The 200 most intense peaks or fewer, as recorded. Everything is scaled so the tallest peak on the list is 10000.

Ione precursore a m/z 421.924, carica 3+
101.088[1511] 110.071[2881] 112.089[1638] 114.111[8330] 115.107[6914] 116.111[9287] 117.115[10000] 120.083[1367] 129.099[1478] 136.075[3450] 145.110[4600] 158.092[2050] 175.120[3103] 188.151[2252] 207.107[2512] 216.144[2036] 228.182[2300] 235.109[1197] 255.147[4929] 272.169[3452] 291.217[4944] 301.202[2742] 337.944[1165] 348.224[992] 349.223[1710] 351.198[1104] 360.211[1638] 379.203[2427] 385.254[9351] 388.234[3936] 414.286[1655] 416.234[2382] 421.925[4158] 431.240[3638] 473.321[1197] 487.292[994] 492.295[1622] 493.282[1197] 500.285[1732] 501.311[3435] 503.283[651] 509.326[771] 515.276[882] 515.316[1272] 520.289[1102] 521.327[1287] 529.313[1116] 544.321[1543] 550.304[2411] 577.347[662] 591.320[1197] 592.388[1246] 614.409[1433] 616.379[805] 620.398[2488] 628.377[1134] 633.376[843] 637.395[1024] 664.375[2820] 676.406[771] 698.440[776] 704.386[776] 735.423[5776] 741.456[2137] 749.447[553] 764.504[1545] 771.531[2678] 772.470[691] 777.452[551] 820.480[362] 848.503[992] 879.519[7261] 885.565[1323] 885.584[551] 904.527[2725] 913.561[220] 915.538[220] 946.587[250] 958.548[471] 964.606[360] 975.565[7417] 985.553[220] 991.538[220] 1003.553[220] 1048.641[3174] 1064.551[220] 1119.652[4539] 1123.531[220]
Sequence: [iTRAQ4plex]-AYLK[iTRAQ4plex]DLPR
How sure: 99%
Alternative assignments: none in contention
Chemical formula: C53[13C]6H98N14[15N]2O14; Calculated monoisotopic mass: 1262.7590 Da; From protein: DNA-directed RNA polymerase subunit beta (rpoB, B5ELX2); Location: 1009-1016; Species: Acidithiobacillus ferrooxidans
Peaks accounted for: 117.115: reporter ion, 385.254: y3, 116.111: reporter ion, 114.111: reporter ion, 975.565: b6-NH3, 879.519: b5, 115.107: reporter ion, 255.147: y2-NH3, 145.110: tag ion, 421.925: precursor³⁺, 272.169: y2, 136.075: imm Y, 1048.641: y7, 175.120: y1, 664.375: YLK[iTRAQ4plex]D internal, 379.203: b2, 188.151: a1, 158.092: y1-NH3, 216.144: b1, 500.285: y4, 492.295: b3, 764.504: b4, 885.565: y6, 772.470: y5

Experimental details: This one is from Acidithiobacillus ferrooxidans ATCC 53993. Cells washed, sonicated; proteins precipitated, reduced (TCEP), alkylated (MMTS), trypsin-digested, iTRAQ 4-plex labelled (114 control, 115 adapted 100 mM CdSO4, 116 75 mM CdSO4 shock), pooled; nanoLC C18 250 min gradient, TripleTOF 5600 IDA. Recorded for this sample: strain: ATCC 53993; material: cells; itraq mix: control (114), adapted to 100 mM CdSO4 (115), 60 min shock in 75 mM CdSO4 (116). Proteins were subjected to digestion with trypsin. Data acquired on TripleTOF 5600.